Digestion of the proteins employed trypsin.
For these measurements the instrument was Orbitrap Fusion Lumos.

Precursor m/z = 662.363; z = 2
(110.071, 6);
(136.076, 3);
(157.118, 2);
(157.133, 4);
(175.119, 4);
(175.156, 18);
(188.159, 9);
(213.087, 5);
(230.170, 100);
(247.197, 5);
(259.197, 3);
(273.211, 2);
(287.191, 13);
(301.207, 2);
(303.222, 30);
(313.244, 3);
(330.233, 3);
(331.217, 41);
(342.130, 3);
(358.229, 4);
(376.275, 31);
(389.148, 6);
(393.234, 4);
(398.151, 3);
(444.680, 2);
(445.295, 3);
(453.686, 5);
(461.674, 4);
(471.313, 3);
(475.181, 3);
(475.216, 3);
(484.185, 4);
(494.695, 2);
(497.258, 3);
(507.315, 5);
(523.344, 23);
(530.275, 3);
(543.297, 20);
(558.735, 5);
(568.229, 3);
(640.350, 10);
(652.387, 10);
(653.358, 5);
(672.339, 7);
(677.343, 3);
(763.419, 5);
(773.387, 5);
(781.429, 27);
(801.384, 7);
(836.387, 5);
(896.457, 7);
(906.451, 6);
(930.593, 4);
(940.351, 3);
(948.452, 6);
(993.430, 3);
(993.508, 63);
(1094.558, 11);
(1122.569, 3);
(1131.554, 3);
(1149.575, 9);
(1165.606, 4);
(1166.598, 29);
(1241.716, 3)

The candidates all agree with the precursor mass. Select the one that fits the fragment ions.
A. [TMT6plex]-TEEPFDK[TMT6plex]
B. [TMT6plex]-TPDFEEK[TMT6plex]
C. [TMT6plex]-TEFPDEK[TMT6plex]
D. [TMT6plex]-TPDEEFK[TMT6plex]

D
Matched b and y ions by option: 5 for A, 8 for B, 5 for C and 12 for D.

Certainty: 0.99
Fragment matches: [(213.087, "internal-PD"), (230.170, "intact tag"), (303.222, "a1"), (331.217, "b1"), (342.130, "internal-PDE"), (376.275, "y1"), (497.258, "y6²⁺"), (523.344, "y2"), (543.297, "b3"), (652.387, "y3"), (653.358, "p-H2O²⁺"), (672.339, "b4"), (763.419, "y4-H2O"), (773.387, "a5"), (781.429, "y4"), (801.384, "b5"), (896.457, "y5"), (948.452, "b6"), (993.508, "y6")]